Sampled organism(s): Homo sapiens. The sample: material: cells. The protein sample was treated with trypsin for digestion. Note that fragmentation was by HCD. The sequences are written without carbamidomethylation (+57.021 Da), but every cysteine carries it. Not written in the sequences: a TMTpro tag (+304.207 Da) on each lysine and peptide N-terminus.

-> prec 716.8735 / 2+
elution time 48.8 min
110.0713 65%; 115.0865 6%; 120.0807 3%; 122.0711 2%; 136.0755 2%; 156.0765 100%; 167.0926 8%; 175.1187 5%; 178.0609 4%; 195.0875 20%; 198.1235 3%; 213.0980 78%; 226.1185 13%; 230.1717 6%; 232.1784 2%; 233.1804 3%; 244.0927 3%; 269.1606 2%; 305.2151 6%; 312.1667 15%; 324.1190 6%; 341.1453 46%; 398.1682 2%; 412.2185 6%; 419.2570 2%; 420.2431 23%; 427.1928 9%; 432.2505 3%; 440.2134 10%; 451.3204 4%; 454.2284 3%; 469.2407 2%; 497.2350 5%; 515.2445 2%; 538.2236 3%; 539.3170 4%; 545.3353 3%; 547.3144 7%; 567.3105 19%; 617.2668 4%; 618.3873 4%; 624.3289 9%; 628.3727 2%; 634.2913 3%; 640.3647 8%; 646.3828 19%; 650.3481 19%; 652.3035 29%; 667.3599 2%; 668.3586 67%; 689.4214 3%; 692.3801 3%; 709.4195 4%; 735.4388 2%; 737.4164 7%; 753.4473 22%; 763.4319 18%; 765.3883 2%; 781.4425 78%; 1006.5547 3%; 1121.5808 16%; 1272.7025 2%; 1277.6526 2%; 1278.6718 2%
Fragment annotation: 156.0765 [y(1) +H], 213.0980 [y(2) +G], 312.1667 [y(3) +V], 427.1928 [y(4) +D], 652.3035 [y(6) +PQ], 765.3883 [y(7) +L], 420.2431 [b(1) +D], 567.3105 [b(2) +F], 668.3586 [b(3) +T], 781.4425 [b(4) +L], 1006.5547 [b(6) +PQ], 1121.5808 [b(7) +D], 195.0875 [y(2)-H2O], 538.2236 [y(5)-NH3], 634.2913 [y(6)-H2O], 650.3481 [b(3)-H2O], 763.4319 [b(4)-H2O], 539.3170 [a(2)], 640.3647 [a(3)], 753.4473 [a(4)], 198.1235 [internal PQ-CO], 226.1185 [internal PQ], 244.0927 [internal QD], 341.1453 [internal PQD], 440.2134 [internal PQDV], 454.2284 [internal LPQD], 497.2350 [internal PQDVG], 110.0713 [imm H], 120.0807 [imm F], 305.2151 [tag ion]
Peptide: DFTLPQDVGH - 99%
Modifications: only the fixed ones | Formula: C58[13C]7H98N14[15N]2O20 | Precursor mass error: +0.4 ppm | Matched intensity: 83% | Cleavages seen: 8 of 9 | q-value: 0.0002 | Protein match: tRNA-splicing endonuclease subunit Sen54 (TSEN54, Q7Z6J9) | Protein positions: 517-526 | Neutral mass: 1431.732 Da | Stretches of unproven order: P5-Q6